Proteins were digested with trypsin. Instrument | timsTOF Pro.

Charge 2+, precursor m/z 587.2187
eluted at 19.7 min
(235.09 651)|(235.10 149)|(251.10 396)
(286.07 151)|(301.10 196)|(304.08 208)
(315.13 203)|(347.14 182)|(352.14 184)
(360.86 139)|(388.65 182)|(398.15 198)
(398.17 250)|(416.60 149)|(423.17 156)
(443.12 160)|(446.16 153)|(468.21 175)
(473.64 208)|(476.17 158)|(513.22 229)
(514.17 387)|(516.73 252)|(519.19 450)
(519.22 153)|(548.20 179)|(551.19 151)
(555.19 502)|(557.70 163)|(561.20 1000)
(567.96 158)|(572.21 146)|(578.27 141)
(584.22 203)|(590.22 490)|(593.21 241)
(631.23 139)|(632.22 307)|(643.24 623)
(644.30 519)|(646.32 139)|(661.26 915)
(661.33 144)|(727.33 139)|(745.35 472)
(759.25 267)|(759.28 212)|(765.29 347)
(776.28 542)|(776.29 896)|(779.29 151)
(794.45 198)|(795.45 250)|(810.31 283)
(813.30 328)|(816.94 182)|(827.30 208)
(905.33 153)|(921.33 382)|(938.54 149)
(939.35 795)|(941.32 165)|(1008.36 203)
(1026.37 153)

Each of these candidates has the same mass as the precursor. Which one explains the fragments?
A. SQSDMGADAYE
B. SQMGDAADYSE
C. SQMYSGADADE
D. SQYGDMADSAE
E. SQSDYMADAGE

Best fit: B
b and y ions matched to peaks: 1 for A, 11 for B, 3 for C, 1 for D and 1 for E.

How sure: 99%
Fragment annotation: 661.26 [b_7], 939.35 [b_9], 235.09 [y_2], 643.24 [b_7-H2O], 776.28 [b_8], 590.22 [b_6], 519.19 [b_5], 921.33 [b_9-H2O], 759.25 [b_8-NH3], 827.30 [y_8], 315.13 [int. GDAA], 584.22 [y_5], 1008.36 [b_10-H2O], 398.15 [y_3], 347.14 [b_3], 1026.37 [b_10], 572.21 [b_6-H2O]